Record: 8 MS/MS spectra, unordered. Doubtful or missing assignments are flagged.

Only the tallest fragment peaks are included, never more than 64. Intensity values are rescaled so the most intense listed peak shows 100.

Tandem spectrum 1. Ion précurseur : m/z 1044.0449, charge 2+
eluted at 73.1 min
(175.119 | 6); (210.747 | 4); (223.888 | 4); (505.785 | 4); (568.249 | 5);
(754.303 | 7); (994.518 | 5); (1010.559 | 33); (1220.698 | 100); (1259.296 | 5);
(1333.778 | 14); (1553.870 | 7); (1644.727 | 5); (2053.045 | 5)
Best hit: IADSM(ox)GYIPLPPSVVEQVR
ID confidence: high
Precursor error: -0.8 ppm; Share of listed intensity explained: 84%; Neutral mass: 2086.075 Da
Labelled peaks: 175.119 = y1+, 505.785 = y9++, 754.303 = b7+, 1010.559 = y9+, 1220.698 = y11+, 1333.778 = y12+, 1553.870 = y14+

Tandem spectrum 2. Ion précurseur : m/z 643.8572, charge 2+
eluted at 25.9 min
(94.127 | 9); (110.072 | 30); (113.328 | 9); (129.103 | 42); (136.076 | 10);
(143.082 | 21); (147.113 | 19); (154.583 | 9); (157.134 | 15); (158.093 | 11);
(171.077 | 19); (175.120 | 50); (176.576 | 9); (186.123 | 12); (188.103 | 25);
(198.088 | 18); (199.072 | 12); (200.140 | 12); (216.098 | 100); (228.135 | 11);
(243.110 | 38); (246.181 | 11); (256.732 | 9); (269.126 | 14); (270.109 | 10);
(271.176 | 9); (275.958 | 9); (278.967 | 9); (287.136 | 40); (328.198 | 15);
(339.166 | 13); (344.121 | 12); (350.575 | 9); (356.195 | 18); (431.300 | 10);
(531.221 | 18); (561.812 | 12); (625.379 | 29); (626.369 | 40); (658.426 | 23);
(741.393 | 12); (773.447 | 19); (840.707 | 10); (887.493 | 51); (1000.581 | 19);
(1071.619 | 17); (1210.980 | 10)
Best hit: NTAINDGGIGKVK
ID confidence: very high
Precursor error: +0.6 ppm; Share of listed intensity explained: 52%; Neutral mass: 1285.700 Da
Labelled peaks: 129.103 = y1-H2O+, 147.113 = y1+, 186.123 = internal GK, 188.103 = a2+, 198.088 = b2-H2O+, 199.072 = b2-NH3+, 200.140 = internal IN-CO, 216.098 = b2+, 228.135 = internal IN, 246.181 = y2+, 269.126 = b3-H2O+, 270.109 = b3-NH3+, 287.136 = b3+, 344.121 = internal NDGG, 431.300 = y4+, 658.426 = y7+, 773.447 = y8+, 887.493 = y9+, 1000.581 = y10+, 1071.619 = y11+

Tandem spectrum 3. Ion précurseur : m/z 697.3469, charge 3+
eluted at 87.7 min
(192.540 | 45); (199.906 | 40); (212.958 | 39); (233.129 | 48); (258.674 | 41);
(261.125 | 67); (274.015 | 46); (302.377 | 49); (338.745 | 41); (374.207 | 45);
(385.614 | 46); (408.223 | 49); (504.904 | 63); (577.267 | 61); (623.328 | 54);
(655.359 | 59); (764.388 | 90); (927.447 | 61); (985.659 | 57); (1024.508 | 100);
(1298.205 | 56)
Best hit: LDANYFQTLPYLENFNK
ID confidence: high
Precursor error: +1.5 ppm; Share of listed intensity explained: 35%; Neutral mass: 2089.019 Da
Labelled peaks: 374.207 = internal LPY, 408.223 = y3+, 577.267 = b5+, 764.388 = y6+, 927.447 = y7+, 1024.508 = y8+

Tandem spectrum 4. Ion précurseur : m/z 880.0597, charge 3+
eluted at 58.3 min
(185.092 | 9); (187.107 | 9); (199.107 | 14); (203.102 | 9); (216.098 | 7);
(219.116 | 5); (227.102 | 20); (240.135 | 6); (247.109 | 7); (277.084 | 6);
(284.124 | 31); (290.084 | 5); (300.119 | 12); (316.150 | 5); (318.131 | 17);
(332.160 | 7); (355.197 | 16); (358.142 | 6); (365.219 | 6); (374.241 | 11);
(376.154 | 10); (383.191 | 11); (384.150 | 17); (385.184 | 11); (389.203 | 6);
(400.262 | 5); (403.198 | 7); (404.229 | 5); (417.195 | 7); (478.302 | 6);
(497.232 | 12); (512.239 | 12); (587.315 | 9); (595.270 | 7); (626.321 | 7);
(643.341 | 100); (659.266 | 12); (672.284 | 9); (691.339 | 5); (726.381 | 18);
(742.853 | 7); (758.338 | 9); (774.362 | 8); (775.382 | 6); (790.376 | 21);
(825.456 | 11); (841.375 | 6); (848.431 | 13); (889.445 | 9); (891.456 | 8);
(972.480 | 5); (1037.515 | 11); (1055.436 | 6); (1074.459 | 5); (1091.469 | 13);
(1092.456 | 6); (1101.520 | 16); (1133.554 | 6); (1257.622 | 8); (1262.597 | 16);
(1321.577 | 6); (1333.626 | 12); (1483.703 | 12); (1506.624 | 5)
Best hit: TTDVTGNC(cam)ELPEGVEM(ox)VM(ox)PGDNIK
ID confidence: high
Precursor error: -1.3 ppm; Share of listed intensity explained: 58%; Neutral mass: 2637.157 Da
Labelled peaks: 185.092 = b2-H2O+, 203.102 = b2+, 284.124 = internal PEG, 300.119 = b3-H2O+, 316.150 = internal TDV, 318.131 = b3+, 358.142 = internal VEM(ox)-H2O, 374.241 = y3+, 376.154 = internal VEM(ox), 383.191 = internal PEGV, 384.150 = internal PGDN, 389.203 = a4+, 417.195 = b4+, 497.232 = internal PGDNI, 512.239 = internal PEGVE, 626.321 = y6-NH3+, 643.341 = y6+, 659.266 = internal PEGVEM(ox), 672.284 = b7-NH3+, 726.381 = y7-CH4SO+, 774.362 = y14++, 790.376 = y7+, 889.445 = y8+, 972.480 = y9-CH4SO+, 1091.469 = b10+, 1101.520 = y10-CH4SO+, 1257.622 = y12-CH4SO+, 1483.703 = y14-CH4SO+

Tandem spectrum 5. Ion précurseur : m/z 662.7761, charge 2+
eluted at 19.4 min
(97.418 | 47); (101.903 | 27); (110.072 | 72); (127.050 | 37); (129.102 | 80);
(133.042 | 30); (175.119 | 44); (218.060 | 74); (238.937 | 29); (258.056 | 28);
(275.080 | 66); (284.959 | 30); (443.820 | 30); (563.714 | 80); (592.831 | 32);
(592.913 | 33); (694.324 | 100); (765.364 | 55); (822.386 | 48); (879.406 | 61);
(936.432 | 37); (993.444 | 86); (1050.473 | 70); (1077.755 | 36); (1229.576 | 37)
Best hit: C(cam)GGGGLMEEMQR
ID confidence: high
Precursor error: +0.5 ppm; Share of listed intensity explained: 32%; Neutral mass: 1323.538 Da
Labelled peaks: 133.042 = a1+, 175.119 = y1+, 218.060 = b2+, 275.080 = b3+, 936.432 = y7+, 993.444 = y8+, 1050.473 = y9+

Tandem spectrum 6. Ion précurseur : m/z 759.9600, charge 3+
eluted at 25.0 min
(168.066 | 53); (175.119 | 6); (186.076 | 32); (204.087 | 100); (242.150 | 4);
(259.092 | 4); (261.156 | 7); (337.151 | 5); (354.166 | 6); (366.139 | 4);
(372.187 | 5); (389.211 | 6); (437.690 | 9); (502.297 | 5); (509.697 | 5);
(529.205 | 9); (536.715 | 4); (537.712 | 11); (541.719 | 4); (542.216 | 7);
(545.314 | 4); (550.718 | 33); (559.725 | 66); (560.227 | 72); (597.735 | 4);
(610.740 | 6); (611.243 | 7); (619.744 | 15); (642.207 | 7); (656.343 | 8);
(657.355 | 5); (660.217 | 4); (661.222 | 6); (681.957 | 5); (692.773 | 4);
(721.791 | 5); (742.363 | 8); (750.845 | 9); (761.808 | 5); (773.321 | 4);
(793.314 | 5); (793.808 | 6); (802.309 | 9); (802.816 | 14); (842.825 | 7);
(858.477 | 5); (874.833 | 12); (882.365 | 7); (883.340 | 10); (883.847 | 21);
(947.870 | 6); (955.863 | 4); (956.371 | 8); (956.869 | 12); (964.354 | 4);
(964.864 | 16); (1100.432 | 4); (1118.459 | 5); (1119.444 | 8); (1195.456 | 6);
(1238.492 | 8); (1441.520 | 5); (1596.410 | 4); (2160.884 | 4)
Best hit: no reliable match
Neutral mass: 2276.858 Da

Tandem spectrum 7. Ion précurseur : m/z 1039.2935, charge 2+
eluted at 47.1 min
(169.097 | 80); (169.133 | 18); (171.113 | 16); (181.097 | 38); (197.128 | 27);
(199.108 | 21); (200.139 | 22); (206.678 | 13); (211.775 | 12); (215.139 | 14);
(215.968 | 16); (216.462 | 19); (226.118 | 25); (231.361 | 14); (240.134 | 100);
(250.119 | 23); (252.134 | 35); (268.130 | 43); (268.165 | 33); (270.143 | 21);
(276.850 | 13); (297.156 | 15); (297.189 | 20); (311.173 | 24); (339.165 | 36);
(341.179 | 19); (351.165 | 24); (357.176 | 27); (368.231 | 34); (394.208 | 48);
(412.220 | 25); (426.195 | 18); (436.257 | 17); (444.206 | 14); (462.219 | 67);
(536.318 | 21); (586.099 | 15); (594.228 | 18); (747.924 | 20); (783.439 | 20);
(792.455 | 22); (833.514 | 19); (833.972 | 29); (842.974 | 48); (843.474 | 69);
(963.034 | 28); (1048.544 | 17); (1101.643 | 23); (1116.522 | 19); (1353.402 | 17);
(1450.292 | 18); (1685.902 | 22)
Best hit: unidentified
Neutral mass: 2076.572 Da

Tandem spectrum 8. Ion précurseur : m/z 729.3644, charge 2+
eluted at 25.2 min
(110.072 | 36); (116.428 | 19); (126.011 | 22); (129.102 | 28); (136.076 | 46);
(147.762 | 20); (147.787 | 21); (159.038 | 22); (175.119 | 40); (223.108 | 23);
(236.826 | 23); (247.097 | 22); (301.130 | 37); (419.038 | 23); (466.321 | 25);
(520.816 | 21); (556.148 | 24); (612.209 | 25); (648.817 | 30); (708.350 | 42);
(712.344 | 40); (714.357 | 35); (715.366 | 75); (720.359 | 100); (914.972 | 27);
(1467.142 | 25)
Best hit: not identified
Neutral mass: 1456.714 Da

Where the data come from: enzyme=trypsin. Fragmentation: HCD; instrument: Q Exactive.